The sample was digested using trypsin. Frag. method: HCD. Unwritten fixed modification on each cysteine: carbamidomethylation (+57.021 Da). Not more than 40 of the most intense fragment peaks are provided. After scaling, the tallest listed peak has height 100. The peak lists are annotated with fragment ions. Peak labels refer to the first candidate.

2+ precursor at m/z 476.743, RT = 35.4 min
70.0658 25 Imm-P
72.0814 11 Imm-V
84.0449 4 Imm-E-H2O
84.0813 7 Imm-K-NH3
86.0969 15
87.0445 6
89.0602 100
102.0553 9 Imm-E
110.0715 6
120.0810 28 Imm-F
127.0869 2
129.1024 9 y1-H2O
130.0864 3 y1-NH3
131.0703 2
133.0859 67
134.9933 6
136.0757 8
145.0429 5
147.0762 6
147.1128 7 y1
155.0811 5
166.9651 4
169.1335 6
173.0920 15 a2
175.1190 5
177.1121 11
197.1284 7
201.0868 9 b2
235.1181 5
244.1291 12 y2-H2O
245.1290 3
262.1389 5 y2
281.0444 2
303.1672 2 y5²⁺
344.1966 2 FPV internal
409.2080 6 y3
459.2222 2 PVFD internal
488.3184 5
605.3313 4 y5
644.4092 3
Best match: AEFPVFDK [confident]
PTMs: none
Explained intensity: 37%